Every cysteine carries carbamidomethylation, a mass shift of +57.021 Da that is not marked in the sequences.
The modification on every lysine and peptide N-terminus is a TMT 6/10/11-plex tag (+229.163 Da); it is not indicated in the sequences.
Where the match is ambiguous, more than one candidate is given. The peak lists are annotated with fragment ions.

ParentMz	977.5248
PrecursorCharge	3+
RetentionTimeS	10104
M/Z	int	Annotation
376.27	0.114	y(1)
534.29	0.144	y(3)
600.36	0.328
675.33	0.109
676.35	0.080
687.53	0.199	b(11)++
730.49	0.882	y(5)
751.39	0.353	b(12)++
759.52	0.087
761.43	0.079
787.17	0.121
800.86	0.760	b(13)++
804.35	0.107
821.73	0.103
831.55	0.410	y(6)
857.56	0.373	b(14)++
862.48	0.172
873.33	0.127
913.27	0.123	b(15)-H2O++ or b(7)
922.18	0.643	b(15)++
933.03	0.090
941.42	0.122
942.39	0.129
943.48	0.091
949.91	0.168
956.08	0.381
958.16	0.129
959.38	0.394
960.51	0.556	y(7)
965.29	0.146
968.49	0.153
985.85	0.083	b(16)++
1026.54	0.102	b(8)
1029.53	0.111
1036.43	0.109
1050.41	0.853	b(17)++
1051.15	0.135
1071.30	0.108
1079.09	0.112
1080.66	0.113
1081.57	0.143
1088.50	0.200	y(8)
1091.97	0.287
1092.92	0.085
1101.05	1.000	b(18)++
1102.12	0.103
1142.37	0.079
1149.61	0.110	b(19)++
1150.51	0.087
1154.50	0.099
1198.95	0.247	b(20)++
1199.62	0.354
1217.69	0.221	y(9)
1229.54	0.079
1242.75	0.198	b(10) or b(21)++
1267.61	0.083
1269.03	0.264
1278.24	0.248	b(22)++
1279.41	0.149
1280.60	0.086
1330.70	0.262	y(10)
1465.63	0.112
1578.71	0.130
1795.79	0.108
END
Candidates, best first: {"SSVSHSVLSEMQVIEQETPVSAK": 0.99}
Mods: only the fixed ones; Molecular formula: C120[13C]8H214N30[15N]2O43S; Calculated mass: 2929.5472 Da; Mass error: +1.8 ppm; Precursor neutral mass: 2929.553 Da; Order not fixed by the main ion series: S1-L8, S9-M11, S21-A22

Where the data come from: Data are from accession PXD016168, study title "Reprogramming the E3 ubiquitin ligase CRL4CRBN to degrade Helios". The sample was sourced from Homo sapiens. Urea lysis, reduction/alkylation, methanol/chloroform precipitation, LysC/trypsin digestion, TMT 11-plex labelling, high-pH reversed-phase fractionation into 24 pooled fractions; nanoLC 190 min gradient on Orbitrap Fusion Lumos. Sample conditions: run type: fraction series; strain: Jurkat; material: cells; health: T-cell acute lymphoblastic leukemia cell line; time: 4 hours; tmt channels: vehicle (DMSO) x3, ALV1 1 µM, ALV2 1 µM; fraction: 5. The peptides come from proteins digested with trypsin. Instrument: Orbitrap Fusion Lumos; fragmentation: CID. Fragments were measured at unit resolution, so match them within 0.5 m/z.